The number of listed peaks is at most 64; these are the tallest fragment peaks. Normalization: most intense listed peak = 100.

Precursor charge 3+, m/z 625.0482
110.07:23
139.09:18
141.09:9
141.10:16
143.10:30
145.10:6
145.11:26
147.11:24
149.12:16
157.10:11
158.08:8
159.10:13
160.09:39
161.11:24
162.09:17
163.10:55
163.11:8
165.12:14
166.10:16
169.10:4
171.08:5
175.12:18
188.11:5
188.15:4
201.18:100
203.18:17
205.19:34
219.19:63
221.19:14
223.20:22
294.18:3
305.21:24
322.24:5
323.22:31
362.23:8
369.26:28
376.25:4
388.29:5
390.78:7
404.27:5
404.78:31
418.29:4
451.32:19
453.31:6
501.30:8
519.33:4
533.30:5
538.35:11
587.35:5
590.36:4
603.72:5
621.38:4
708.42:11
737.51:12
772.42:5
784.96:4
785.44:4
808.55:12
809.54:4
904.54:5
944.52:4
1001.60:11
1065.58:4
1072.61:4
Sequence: [iTRAQ8plex]-K[iTRAQ8plex]APPVSM[Oxidation]SK[iTRAQ8plex]
Certainty: highly likely, 90%
Close rivals: none
Mods: an iTRAQ 8-plex tag on the N-terminus, an iTRAQ 8-plex tag on K1, oxidation on M7 and an iTRAQ 8-plex tag on K9; Formula: C62[13C]21H145N20[15N]3O22S; Bond coverage: 6 of 8; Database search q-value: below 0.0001; Precursor neutral mass: 1872.123 Da; Order not fixed by the main ion series: P4-V5, S6-M7
Marked peaks:
* 305.21 = whole tag
* 369.26 = b1++
* 404.78 = b2++
* 451.32 = y1
* 453.31 = b3++
* 501.30 = y7-CH4SO++
* 533.30 = y7++
* 538.35 = y2
* 603.72 = p-CH4SO+++
* 621.38 = y3-CH4SO
* 708.42 = y4-CH4SO
* 737.51 = b1
* 772.42 = y4
* 808.55 = b2
* 904.54 = y6-CH4SO
* 1001.60 = y7-CH4SO
* 1065.58 = y7

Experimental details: Sample origin: Acanthochromis polyacanthus. Conditions of this sample: material: whole brain; time: juvenile, 5 weeks old; extract: protein, tryptic peptides, SCX fractionated; mixed channels: control and elevated CO2 (short-term, long-term, inter-generational) for sensitive and tolerant parental phenotypes. Enzyme: trypsin. Instrument | Q Exactive HF.